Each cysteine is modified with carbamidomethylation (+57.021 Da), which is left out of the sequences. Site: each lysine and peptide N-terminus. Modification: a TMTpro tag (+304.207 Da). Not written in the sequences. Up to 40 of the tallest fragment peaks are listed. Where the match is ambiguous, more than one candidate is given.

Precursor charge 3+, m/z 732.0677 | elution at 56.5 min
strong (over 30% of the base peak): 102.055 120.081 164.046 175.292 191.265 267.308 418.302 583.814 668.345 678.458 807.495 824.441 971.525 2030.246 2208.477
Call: IFLEESLSFGVLGEHGR [probable, 90%]
Elemental formula: C94[13C]7H157N23[15N]2O29
Calculated monoisotopic mass: 2193.1755 Da
Precursor mass error: +2.6 ppm
Cleavages seen: 6 of 16
Protein match: Serine palmitoyltransferase 1 (Sptlc1, O35704)
Residues: 271-287
Organism: Mus musculus
Neutral mass: 2193.181 Da
Order taken from the database: F2-L3, E5-S8, G10-V11, L12-R17
Ion assignments: immonium E = 102.055; immonium F = 120.081; b1 = 418.302; y6 = 668.345; b3 = 678.458; b4 = 807.495; y8 = 824.441; y9 = 971.525

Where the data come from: organism=Mus musculus. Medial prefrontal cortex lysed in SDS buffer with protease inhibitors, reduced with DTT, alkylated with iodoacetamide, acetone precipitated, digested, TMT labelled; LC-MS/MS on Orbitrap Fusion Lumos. Sample conditions: material: medial prefrontal cortex. Enzyme: trypsin. Data were collected on Orbitrap Fusion Lumos.